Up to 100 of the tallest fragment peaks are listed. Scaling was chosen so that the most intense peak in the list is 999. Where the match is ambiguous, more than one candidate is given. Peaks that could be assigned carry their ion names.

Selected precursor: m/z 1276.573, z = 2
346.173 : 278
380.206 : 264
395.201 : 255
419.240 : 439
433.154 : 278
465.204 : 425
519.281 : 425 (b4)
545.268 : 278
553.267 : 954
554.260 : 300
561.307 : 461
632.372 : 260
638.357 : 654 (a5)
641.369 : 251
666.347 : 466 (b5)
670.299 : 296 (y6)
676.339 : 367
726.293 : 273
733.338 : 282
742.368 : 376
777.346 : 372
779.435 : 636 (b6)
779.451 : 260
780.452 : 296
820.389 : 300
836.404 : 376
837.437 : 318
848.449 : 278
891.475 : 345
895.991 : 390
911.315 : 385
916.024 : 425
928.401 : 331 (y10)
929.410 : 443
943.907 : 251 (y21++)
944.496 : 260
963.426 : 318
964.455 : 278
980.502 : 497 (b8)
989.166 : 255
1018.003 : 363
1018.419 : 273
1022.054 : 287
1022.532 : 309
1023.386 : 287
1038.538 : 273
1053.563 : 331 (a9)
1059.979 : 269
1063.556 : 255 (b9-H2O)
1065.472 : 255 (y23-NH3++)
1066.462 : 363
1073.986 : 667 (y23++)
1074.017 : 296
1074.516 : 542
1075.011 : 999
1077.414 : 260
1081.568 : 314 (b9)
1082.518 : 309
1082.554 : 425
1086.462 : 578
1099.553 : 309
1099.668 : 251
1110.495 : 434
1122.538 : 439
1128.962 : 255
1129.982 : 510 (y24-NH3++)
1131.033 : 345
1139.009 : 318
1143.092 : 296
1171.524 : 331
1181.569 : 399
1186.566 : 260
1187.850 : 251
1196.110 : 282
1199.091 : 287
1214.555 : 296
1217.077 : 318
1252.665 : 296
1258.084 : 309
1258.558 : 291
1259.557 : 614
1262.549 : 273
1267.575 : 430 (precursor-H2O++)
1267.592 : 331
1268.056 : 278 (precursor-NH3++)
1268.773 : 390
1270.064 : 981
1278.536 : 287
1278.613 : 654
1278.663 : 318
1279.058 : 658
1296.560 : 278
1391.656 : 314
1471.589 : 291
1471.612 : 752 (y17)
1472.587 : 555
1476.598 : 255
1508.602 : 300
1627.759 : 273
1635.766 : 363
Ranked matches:
1. YIELFLNSTPGGGSGMGGSGM(ox)GGYGR(me)	35%

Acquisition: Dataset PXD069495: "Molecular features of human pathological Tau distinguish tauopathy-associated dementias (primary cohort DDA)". The sample originates from Homo sapiens. Conditions of this sample: material: cerebral cortex; clinical group: chronic traumatic encephalopathy; extract: sarkosyl-insoluble fraction. The digest was prepared with trypsin. MS used: timsTOF Pro.